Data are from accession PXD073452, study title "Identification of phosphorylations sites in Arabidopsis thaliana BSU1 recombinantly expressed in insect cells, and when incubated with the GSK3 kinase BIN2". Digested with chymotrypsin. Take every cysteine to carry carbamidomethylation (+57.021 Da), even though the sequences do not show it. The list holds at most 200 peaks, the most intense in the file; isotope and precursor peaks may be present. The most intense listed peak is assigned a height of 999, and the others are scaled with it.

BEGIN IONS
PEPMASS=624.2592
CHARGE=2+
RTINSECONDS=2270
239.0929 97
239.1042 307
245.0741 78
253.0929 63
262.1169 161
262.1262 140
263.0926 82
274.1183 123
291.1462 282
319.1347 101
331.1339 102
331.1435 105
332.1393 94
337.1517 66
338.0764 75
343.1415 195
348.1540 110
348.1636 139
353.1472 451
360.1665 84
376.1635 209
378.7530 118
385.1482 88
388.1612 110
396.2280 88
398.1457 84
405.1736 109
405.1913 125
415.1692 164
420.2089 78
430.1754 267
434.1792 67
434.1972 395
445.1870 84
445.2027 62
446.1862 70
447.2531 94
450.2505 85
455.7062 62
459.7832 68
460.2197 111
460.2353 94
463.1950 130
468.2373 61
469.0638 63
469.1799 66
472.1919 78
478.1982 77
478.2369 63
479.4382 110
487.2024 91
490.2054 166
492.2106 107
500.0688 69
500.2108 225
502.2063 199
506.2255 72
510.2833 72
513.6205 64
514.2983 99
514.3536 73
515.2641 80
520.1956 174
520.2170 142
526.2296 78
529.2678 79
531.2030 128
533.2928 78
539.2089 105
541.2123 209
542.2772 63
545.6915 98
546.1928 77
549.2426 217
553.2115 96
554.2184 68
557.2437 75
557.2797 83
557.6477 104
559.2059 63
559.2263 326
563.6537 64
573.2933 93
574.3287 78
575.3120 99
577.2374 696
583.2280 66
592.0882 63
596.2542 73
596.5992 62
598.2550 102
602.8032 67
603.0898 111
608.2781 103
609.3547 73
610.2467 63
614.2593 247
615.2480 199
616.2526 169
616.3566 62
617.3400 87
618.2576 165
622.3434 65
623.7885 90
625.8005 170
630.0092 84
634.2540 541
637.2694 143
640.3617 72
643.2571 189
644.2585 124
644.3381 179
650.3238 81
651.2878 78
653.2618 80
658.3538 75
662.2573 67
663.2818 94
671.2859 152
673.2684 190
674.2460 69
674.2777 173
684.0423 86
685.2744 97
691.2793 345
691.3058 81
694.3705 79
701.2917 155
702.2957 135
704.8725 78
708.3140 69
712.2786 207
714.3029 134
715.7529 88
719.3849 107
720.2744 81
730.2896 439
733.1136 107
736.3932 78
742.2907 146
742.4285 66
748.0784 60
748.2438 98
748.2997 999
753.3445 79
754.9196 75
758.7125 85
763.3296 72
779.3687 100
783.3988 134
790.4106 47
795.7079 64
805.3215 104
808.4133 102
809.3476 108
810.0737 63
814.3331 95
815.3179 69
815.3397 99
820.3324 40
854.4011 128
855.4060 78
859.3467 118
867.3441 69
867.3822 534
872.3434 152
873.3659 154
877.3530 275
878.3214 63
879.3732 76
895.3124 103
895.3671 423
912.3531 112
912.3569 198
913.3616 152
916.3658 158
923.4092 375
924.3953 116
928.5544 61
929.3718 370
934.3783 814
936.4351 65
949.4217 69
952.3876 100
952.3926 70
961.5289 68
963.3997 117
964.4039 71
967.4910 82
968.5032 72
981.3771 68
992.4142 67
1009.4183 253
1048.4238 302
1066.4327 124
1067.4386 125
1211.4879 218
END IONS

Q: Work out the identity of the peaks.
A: {"239.1042": "y2 +GY", "353.1472": "y4 +GG", "500.2108": "y5 +F", "557.2437": "y6 +G", "614.2593": "y7 +G", "671.2859": "y8 +G", "815.3397": "y10 +GS", "872.3434": "y11 +G", "929.3718": "y12 +G", "319.1347": "b4", "376.1635": "b5 +G", "490.2054": "b7 +GG", "577.2374": "b8 +S", "634.2540": "b9 +G", "691.2793": "b10 +G", "748.2997": "b11 +G", "895.3671": "b12 +F", "952.3876": "b13 +G", "1009.4183": "b14 +G", "1066.4327": "b15 +G", "415.1692": "b6-H2O", "472.1919": "b7-H2O", "559.2263": "b8-H2O", "673.2684": "b10-H2O", "730.2896": "b11-H2O", "877.3530": "b12-H2O", "934.3783": "b13-H2O", "1048.4238": "b15-H2O", "291.1462": "a4", "348.1636": "a5", "549.2426": "a8", "663.2818": "a10", "924.3953": "a13", "615.2480": "p-H2O^2", "262.1169": "int(GGF)", "1067.4386": "b15+i"}

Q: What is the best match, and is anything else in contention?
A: GGGFGGGSGGGFGGGY, 0.99